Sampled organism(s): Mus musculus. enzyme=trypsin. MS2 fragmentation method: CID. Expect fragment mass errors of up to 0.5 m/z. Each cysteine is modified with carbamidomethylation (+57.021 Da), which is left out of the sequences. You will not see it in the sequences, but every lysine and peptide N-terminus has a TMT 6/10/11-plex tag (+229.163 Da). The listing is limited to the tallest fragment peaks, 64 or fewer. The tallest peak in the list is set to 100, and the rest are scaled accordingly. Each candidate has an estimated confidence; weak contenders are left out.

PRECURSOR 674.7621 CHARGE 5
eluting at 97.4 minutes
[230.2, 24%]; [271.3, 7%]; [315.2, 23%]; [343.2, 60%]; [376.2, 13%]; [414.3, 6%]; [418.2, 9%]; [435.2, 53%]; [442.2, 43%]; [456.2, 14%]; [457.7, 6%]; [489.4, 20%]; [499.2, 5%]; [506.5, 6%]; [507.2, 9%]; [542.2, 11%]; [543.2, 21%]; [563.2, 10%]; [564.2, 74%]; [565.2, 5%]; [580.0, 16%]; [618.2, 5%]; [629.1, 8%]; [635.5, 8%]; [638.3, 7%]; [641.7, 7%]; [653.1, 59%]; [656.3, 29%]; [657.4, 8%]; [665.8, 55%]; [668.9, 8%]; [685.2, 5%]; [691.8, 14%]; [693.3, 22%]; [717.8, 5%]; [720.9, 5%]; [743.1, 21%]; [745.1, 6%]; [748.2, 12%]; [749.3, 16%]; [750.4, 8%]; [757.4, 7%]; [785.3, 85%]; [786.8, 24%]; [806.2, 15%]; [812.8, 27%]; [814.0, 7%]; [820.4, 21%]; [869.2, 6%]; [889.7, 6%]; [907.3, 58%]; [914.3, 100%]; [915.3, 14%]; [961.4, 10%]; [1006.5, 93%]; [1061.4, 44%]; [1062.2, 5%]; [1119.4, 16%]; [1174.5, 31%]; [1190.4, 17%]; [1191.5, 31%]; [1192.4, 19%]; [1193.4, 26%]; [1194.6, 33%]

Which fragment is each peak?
[(343.2, "y4^2"), (442.2, "b5^2"), (812.8, "b11^2"), (489.4, "y2"), (456.2, "y6^2"), (691.8, "b9^2"), (376.2, "y1"), (507.2, "b6^2 or y7^2"), (635.5, "b8^2"), (629.1, "y9^2")]

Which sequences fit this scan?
{"QHFIQEEQILEIDCTMLTPEPVLK": "almost certain"}